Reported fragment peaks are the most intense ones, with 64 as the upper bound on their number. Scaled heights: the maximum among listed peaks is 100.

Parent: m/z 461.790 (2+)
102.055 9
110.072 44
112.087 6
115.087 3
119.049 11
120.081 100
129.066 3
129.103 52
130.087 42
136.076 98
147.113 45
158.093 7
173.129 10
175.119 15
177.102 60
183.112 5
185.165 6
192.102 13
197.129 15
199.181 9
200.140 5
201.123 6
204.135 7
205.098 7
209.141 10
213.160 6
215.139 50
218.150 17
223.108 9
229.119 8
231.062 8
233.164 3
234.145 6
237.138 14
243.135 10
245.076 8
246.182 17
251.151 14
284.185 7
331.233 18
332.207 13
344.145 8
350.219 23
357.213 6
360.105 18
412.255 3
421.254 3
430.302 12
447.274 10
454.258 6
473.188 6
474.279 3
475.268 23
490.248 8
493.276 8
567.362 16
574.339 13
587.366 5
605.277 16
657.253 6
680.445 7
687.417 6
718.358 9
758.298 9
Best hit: ELIHVLAK
Certainty: high
Modified residues: none
Molecular formula: C43H75N11O11
Monoisotopic mass: 921.5648 Da
Backbone bonds with an ion: 6 of 7
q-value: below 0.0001
Protein: Phosphoribosylformylglycinamidine synthase (NCU08685, Q7S8V0)
Species: Neurospora crassa
Residues the ladder does not order: E1-L2
Peak assignments: 102.06 (a1); 110.07 (immonium H); 129.10 (y1-H2O); 130.09 (y1-NH3); 147.11 (y1); 200.14 (y2-H2O); 201.12 (y2-NH3); 215.14 (a2); 218.15 (y2); 243.14 (b2); 284.19 (y5 2+); 331.23 (y3); 350.22 (int IHV); 421.25 (int HVLA); 430.30 (y4); 475.27 (b4-H2O); 493.28 (b4); 567.36 (y5); 574.34 (b5-H2O); 680.45 (y6); 687.42 (b6-H2O)

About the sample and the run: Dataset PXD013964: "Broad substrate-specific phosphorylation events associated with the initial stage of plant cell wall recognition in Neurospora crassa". The sample derives from Neurospora crassa. Protease: trypsin. Measurements were performed with Q Exactive as the instrument.